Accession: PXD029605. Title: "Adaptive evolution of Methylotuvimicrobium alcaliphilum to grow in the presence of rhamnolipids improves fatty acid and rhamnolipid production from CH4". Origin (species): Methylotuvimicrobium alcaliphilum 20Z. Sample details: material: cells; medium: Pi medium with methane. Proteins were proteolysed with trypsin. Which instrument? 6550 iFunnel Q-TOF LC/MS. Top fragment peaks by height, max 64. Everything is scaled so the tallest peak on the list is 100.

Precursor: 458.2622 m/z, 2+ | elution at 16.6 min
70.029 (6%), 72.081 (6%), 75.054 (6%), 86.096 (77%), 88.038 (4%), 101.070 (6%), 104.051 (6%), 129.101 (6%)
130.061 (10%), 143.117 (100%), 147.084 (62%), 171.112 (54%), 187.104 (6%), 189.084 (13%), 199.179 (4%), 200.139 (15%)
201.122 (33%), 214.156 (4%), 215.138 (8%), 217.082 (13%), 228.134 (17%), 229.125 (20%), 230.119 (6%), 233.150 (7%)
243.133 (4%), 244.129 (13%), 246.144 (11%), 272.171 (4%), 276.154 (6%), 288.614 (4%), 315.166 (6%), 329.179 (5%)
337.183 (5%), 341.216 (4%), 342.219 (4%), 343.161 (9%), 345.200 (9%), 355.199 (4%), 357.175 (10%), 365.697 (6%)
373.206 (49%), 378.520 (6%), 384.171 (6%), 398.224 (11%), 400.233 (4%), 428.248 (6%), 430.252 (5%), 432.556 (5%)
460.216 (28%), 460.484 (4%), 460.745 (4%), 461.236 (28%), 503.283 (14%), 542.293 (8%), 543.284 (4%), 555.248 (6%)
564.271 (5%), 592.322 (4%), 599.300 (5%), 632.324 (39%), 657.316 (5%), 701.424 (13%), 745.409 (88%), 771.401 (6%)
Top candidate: GIIENLEK (strong)
Modifications: none
Elemental formula: C40H70N10O14
Precursor error: +2.8 ppm
Matched intensity: 51%
Cleavages seen: 4 of 7
Species: Methylotuvimicrobium alcaliphilum
Observed mass: 914.510 Da
Peak assignments:
m/z 276.154: y2 +EK
m/z 503.283: y4 +NL
m/z 632.324: y5 +E
m/z 745.409: y6 +I
m/z 373.206: y6^2
m/z 171.112: b2 +GI
m/z 129.101: y1-H2O
m/z 143.117: a2
m/z 200.139: int(NL-CO)
m/z 215.138: int(IE-CO)
m/z 228.134: int(NL)
m/z 243.133: int(IE)
m/z 357.175: int(IEN)
m/z 86.096: immonium L/I